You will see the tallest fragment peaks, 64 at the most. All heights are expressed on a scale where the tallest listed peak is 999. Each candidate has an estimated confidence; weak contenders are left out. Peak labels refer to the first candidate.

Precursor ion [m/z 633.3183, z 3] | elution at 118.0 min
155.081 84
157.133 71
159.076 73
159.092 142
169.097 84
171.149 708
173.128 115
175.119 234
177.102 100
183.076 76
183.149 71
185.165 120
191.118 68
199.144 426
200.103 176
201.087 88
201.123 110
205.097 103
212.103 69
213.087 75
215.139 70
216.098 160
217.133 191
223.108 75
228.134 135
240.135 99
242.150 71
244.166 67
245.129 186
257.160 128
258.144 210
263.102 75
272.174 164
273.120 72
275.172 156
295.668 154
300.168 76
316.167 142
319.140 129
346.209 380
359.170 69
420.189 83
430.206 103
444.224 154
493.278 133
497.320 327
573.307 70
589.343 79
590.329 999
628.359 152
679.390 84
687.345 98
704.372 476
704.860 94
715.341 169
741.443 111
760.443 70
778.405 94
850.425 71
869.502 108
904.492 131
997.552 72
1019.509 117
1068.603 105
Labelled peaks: {"int TG": 159.076, "a2": 171.149, "int SL-CO": 173.128, "int FG-CO": 177.102, "b2": 199.144, "int AQ": 200.103, "int SL": 201.123, "int FG": 205.097, "int NP": 212.103, "int NT": 216.098, "int PF-CO": 217.133, "int LN": 228.134, "int PF": 245.129, "y2-H2O": 257.160, "y2-NH3": 258.144, "int FD": 263.102, "int GNT": 273.120, "y2": 275.172, "y5++": 295.668, "int PFA": 316.167, "int FGN": 319.140, "b3": 346.209, "int NPF": 359.170, "int FGNT": 420.189, "int NPFA": 430.206, "int PFAQ": 444.224, "y4": 493.278, "y5-NH3": 573.307, "y5": 590.329, "y6-NH3": 687.345, "y6": 704.372, "b8-NH3": 715.341, "y8": 904.492, "y9": 1019.509}
Proposed sequence: VVFGNTGGFDSLNPFAQK - highly likely
Calculated mass: 1896.9370 Da; Cleavages seen: 8 of 17; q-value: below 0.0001

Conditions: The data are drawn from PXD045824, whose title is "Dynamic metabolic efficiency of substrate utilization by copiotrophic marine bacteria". Species listed for the study: Alteromonas macleodii and Ruegeria pomeroyi DSS-3. Sample conditions: strain: DSS-3; material: cells; medium: glucose + acetate. Peptides were generated by digestion with trypsin. MS/MS acquired on Orbitrap Fusion.